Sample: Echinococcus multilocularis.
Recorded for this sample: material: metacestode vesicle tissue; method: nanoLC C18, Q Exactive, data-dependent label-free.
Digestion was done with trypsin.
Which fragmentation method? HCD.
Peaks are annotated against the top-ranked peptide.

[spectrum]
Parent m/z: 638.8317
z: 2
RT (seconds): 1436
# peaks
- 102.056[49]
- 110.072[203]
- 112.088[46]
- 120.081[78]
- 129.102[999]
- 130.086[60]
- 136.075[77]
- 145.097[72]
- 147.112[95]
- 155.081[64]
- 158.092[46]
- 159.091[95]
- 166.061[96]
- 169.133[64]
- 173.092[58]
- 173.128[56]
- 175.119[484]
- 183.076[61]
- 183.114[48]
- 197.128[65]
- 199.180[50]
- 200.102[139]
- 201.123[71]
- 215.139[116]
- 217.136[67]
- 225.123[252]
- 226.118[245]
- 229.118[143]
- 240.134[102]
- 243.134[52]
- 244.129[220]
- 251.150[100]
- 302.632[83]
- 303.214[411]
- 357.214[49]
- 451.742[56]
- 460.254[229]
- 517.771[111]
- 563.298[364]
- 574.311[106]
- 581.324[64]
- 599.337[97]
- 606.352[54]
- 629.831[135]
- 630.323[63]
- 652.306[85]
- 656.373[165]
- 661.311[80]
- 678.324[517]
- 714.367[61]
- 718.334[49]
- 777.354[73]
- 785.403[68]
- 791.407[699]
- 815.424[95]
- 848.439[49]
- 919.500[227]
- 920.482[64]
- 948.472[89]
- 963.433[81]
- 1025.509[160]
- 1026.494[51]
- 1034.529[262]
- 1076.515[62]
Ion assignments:
| m/z | ion |
|---|---|
| 791.407 | y6 |
| 678.324 | y5 |
| 175.119 | y1 |
| 303.214 | y2 |
| 563.298 | y4 |
| 1034.529 | y8 |
| 225.123 | b2-18 |
| 460.254 | y7(2+) |
| 919.500 | y7 |
| 244.129 | int. DK |
| 229.118 | int. LD |
| 629.831 | precursor-18(2+) |
| 215.139 | a2 |
| 517.771 | y8(2+) |
| 574.311 | y9(2+) |
| 599.337 | b5 |
| 201.123 | int. LD-28 |
| 581.324 | b5-18 |
| 630.323 | precursor-17(2+) |
| 714.367 | b6 |
| 451.742 | y7-17(2+) |
| 243.134 | b2 |
| 357.214 | int. LDK |
| 102.056 | a1 |
| 112.088 | immonium R-17 |
| 158.092 | y1-17 |
Peptide candidates:
1. [Acetyl]-SLDKLDMEKR: almost certain
Modified residues: acetylation on the N-terminus; Calculated monoisotopic mass: 1275.6493 Da; Precursor mass error: -0.3 ppm; Share of listed intensity explained: 54%; Source protein: Alpha-1,4 glucan phosphorylase (EmuJ_000501600, A0A068Y3L6); Position in protein: 2-11; Observed mass: 1275.649 Da; Order not fixed by the main ion series: M7-E8